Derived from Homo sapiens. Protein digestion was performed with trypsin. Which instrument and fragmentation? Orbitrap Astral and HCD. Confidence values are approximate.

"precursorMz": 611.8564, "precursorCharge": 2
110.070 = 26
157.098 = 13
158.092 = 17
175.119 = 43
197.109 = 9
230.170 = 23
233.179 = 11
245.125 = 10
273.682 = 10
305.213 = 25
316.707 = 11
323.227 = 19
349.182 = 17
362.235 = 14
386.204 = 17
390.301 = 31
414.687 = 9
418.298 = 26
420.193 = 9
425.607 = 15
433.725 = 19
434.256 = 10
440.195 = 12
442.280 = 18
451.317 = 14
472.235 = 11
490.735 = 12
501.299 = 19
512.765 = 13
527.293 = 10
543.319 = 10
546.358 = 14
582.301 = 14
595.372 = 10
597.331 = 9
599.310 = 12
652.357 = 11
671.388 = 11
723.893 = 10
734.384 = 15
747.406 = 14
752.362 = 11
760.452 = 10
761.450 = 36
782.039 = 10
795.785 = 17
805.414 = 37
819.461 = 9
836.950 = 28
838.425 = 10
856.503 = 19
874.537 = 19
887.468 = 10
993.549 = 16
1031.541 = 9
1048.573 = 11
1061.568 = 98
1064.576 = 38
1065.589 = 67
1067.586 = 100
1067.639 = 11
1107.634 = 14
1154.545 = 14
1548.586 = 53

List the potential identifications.
(tmtpro)-IAGSQLSSR - high

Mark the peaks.
175.119 → y(1)
805.414 → y(8)
761.450 → b(5)
390.301 → a(1)
418.298 → b(1)
305.213 → whole tag
874.537 → b(6)
386.204 → int. GSQL
349.182 → y(3)
158.092 → y(1)-NH3
734.384 → y(7)
546.358 → b(3)
245.125 → y(2)-NH3